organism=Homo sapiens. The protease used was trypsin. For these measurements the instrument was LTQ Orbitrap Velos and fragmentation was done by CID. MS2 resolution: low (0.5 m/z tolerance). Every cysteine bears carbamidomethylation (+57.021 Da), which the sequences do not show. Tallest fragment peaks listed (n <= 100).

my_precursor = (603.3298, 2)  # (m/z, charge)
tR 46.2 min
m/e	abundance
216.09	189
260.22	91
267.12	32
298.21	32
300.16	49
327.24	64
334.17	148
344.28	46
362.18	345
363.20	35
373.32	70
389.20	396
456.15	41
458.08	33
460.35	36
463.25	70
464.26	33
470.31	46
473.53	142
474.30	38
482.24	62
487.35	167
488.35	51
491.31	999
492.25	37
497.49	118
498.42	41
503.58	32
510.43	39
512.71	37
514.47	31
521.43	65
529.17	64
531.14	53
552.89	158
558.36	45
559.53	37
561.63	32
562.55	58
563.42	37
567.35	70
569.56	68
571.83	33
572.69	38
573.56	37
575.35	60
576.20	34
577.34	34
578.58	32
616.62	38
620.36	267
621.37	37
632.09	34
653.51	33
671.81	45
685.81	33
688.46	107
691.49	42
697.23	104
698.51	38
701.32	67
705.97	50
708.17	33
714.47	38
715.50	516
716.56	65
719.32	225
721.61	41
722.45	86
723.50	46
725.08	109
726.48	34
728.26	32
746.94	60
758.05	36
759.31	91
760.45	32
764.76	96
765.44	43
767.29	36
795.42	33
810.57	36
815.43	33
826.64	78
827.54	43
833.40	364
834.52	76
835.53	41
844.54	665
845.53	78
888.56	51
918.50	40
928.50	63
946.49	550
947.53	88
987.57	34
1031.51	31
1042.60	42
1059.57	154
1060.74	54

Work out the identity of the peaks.
260.22 (y2); 334.17 (a3); 344.28 (b3-H2O); 362.18 (b3); 363.20 (b3 isotope); 373.32 (y3); 463.25 (a4); 470.31 (y4-NH3); 487.35 (y4); 488.35 (y4 isotope); 491.31 (b4 or y8 2+); 620.36 (b5); 621.37 (b5 isotope); 701.32 (b6-H2O); 715.50 (y6); 716.56 (y6 isotope); 719.32 (b6); 815.43 (b7-H2O); 833.40 (b7); 834.52 (b7 isotope); 844.54 (y7); 845.53 (y7 isotope); 928.50 (b8-H2O); 946.49 (b8); 947.53 (b8 isotope); 1042.60 (b9-NH3); 1059.57 (b9); 1060.74 (b9 isotope)

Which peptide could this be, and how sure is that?
(pyro)-QLHEEVNLLK
Estimated probability: 99%